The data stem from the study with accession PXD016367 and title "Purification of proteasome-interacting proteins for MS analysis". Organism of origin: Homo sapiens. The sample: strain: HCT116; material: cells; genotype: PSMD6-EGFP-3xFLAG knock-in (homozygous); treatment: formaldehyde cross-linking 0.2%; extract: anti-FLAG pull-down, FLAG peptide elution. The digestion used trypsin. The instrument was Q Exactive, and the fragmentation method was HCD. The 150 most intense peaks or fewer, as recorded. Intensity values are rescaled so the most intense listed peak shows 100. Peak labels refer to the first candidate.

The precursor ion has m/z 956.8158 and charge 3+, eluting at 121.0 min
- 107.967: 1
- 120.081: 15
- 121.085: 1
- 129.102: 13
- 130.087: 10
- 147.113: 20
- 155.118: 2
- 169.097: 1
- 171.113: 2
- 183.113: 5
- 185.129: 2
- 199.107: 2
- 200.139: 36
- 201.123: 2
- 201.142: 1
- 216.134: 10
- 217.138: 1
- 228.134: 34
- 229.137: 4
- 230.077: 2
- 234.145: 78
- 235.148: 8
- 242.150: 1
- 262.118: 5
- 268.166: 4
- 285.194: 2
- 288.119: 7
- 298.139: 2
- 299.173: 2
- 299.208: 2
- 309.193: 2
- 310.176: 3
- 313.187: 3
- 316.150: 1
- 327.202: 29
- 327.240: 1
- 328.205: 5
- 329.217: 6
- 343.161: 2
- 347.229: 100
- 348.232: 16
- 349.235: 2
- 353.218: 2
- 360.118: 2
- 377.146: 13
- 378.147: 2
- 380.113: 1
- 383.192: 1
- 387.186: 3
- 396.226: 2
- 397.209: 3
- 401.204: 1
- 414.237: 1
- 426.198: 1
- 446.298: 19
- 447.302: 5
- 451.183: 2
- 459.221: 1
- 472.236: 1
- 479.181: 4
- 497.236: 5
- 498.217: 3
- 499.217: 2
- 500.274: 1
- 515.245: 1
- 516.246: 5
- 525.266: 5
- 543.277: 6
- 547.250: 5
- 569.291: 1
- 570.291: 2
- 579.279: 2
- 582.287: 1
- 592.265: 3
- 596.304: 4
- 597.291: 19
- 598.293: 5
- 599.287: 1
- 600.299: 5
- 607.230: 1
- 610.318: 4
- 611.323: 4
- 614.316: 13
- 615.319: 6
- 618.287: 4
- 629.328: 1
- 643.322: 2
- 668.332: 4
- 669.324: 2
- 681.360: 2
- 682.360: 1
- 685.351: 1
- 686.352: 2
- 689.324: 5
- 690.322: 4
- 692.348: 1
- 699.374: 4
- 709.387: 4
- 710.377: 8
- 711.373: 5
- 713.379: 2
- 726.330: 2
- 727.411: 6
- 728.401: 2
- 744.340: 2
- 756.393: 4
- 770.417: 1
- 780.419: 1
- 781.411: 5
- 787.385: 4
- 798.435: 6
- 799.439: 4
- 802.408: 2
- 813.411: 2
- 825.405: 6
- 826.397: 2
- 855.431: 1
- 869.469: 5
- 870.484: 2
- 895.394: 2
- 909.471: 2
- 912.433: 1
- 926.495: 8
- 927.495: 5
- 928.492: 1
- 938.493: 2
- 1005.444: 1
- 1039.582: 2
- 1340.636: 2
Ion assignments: 147.113 [y1 +K]; 234.145 [y2 +S]; 347.229 [y3 +I]; 446.298 [y4 +V]; 597.291 [y5 +C[Trioxidation]]; 710.377 [y6 +L]; 825.405 [y7 +D]; 938.493 [y8 +I]; 570.291 [y10^2 +SN]; 1340.636 [y13 +GSG]; 228.134 [b2 +NL]; 327.202 [b3 +V]; 414.237 [b4 +S]; 543.277 [b5 +E]; 614.316 [b6 +A]; 798.435 [b8 +IA]; 869.469 [b9 +A]; 926.495 [b10 +G]; 1039.582 [b11 +I]; 129.102 [y1-H2O]; 130.087 [y1-NH3]; 216.134 [y2-H2O]; 329.217 [y3-H2O]; 579.279 [y5-H2O]; 309.193 [b3-H2O]; 310.176 [b3-NH3]; 396.226 [b4-H2O]; 397.209 [b4-NH3]; 525.266 [b5-H2O]; 596.304 [b6-H2O]; 709.387 [b7-H2O]; 780.419 [b8-H2O]; 781.411 [b8-NH3]; 909.471 [b10-NH3]; 200.139 [a2]; 299.208 [a3]; 171.113 [int. GI]; 183.113 [int. IS-H2O]; 185.129 [int. AI]; 201.123 [int. IS]; 230.077 [int. ND]; 242.150 [int. AGI]; 262.118 [int. FN]; 288.119 [int. SEA]; 298.139 [int. VSE-H2O]; 313.187 [int. IAAG]; 316.150 [int. VSE]; 343.161 [int. NDL]; 377.146 [int. FND]; 380.113 [int. DLC[Trioxidation]]; 387.186 [int. VSEA]; 401.204 [int. SEAI]; 451.183 [int. C[Trioxidation]VIS]; 479.181 [int. DLC[Trioxidation]V]; 120.081 [F immonium]; 121.085 [F immonium 13C]; 201.142 [a2 13C]; 217.138 [y2-H2O 13C]; 229.137 [b2 13C]; 235.148 [y2 13C]; 328.205 [b3 13C]; 348.232 [y3 13C]; 349.235 [y3 13C2]; 378.147 [int. FND 13C]; 447.302 [y4 13C]; 598.293 [y5 13C]; 615.319 [b6 13C]; 799.439 [b8 13C]; 927.495 [b10 13C]; 928.492 [b10 13C2]
First choice: NLVSEAIAAGIFNDLGSGSNIDLC[Trioxidation]VISK
Est. probability: 0.90
Elemental formula: C122H202N32O45S | Calculated monoisotopic mass: 2867.4223 Da | From protein: Proteasome subunit beta type-7 (PSMB7, Q99436) | Protein's organism: Homo sapiens | Measured neutral mass: 2867.426 Da